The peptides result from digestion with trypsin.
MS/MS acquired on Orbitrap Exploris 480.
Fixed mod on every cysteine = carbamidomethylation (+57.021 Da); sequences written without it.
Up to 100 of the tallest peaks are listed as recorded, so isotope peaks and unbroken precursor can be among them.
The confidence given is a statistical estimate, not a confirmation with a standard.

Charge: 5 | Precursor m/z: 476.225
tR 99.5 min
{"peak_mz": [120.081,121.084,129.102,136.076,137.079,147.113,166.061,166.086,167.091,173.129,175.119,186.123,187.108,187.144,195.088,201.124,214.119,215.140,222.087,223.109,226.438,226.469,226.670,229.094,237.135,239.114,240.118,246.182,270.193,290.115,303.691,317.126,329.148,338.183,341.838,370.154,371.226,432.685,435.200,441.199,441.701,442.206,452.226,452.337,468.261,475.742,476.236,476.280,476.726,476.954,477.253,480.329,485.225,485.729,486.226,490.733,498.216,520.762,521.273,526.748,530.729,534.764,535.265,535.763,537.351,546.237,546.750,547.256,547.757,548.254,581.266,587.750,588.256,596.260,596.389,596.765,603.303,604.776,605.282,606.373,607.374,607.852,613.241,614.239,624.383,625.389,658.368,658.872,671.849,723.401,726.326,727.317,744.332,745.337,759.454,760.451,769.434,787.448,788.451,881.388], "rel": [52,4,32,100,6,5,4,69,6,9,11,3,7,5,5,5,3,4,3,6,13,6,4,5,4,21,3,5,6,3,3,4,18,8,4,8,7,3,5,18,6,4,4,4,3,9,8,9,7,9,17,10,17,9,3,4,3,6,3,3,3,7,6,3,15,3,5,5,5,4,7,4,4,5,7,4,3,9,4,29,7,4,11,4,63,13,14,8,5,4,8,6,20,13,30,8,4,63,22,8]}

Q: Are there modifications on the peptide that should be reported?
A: No.

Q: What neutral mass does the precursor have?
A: 2376.089 Da = 5 × (m/z − 1.00728).

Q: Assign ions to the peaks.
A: 175.119: y1 +R, 338.183: y2 +Y, 452.226: y3 +N, 581.266: y4 +E, 744.332: y5 +Y, 881.388: y6 +H, 441.199: y6++, 490.733: y7++ +V, 604.776: y9++ +NN, 239.114: b2 +TH, 370.154: b3 +M, 498.216: b4 +Q, 613.241: b5 +D, 726.326: b6 +L, 485.225: b8++ +KD, 534.764: b9++ +V, 435.200: y3-NH3, 432.685: y6-NH3++, 596.260: y9-NH3++, 136.076: immonium Y, 137.079: immonium Y 13C, 240.118: b2 13C, 441.701: y6++ 13C, 442.206: y6++ 13C2, 485.729: b8++ 13C, 535.265: b9++ 13C, 535.763: b9++ 13C2, 596.765: y9-NH3++ 13C, 605.282: y9++ 13C, 614.239: b5 13C, 745.337: y5 13C

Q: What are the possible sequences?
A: THMQDLKDVTNNVHYENYR
Probability correct: 0.99
Competing matches: none close
Looks chimeric with: RLPIGSYF, 2+, precursor 476.77. Ions: 166.086: y1, 270.193: b2, 329.148: y2, 480.329: b4, 537.351: b5, 624.383: b6, 787.448: b7